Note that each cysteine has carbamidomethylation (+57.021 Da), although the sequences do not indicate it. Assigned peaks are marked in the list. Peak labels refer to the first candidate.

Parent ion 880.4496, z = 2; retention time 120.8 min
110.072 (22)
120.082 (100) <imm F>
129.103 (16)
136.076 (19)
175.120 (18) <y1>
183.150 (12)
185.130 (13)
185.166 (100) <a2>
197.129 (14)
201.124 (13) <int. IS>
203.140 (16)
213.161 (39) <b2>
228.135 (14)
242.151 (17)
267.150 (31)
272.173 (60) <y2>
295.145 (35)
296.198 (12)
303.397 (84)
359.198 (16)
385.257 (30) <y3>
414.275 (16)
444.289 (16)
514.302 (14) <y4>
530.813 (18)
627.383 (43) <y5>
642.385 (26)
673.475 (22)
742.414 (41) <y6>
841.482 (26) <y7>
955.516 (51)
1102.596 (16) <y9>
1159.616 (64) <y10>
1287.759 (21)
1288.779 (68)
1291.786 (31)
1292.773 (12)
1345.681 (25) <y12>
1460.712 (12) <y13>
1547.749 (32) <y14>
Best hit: VISDGEGFNVDLELPR
Probability correct: 99%
Alternatives: none
Calculated mass: 1758.8788 Da; Precursor mass error: +3.3 ppm; Intensity explained: 51%; Backbone bonds with an ion: 12 of 15; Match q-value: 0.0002; Precursor neutral mass: 1758.885 Da; Peptide ends: one end was not made by the enzyme; Stretches of unproven order: V1-I2, G5-E6, F8-N9

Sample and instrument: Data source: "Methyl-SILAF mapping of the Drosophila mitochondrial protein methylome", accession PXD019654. The sample was sourced from Drosophila melanogaster. Peptides were produced with trypsin as the protease. For these spectra the fragmentation method was HCD.